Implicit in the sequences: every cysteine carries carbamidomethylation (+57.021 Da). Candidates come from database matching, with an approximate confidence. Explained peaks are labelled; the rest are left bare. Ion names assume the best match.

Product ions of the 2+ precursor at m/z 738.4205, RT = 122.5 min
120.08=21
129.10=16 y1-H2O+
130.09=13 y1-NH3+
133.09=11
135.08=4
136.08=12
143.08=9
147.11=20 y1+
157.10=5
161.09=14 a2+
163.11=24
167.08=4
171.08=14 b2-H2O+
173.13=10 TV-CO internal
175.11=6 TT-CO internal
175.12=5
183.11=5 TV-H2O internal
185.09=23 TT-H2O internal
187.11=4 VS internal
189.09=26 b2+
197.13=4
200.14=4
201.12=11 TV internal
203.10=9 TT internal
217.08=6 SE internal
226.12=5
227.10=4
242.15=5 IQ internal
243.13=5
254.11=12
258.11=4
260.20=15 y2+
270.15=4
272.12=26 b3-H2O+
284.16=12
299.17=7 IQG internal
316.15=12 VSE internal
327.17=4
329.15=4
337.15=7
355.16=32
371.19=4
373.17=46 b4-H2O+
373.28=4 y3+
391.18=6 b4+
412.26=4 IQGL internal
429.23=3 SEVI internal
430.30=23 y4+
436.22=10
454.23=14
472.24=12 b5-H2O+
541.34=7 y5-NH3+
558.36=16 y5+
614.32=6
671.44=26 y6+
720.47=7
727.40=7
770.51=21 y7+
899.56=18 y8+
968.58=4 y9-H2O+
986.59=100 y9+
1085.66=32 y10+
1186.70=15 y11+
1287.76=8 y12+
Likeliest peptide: STTTVSEVIQGLLK
Match probability: 99%
Modifications: none; Formula: C64H114N16O23; Explained intensity: 71%; Backbone bonds with an ion: 12 of 13; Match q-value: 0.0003; Protein: Ras association domain-containing protein 5 (RASSF5, Q8WWW0); Protein positions: 294-307; Termini: one end was not made by the enzyme; Residues the ladder does not order: S1-T2

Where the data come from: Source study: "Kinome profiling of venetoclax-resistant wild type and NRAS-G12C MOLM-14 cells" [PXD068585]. The sample was prepared from Homo sapiens. Conditions of this sample: strain: MOLM-14; material: cells; genotype: NRAS G12C; extract: multiplexed kinase inhibitor bead enrichment. The proteins had been digested by trypsin. The peptide ions were fragmented by HCD; the mass spectrometer was Q Exactive HF.